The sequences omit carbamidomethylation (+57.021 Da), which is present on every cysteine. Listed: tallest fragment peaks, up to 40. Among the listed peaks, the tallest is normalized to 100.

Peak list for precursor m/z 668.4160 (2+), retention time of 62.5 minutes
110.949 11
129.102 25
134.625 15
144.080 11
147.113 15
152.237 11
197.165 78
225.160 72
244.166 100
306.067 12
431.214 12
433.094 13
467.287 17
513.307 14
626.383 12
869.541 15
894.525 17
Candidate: [Delta:H(2)C(2)]-VVLELKADVVPK (prob. 40%)
Neutral mass: 1334.817 Da
Fragment matches:
147.113: y1 +K
244.166: y2 +P
869.541: y8
225.160: b2 +[Delta:H(2)C(2)]-VV
467.287: b4 +LE
894.525: b8
129.102: y1-H2O
197.165: a2

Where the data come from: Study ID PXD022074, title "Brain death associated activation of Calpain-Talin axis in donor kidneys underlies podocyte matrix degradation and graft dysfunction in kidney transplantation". Species: Homo sapiens. Recorded for this sample: run type: fraction series; material: kidney cortex biopsy, pooled; fraction: gel slice 21. Proteins were subjected to digestion with trypsin. Tandem mass spectra were obtained on Q Exactive HF.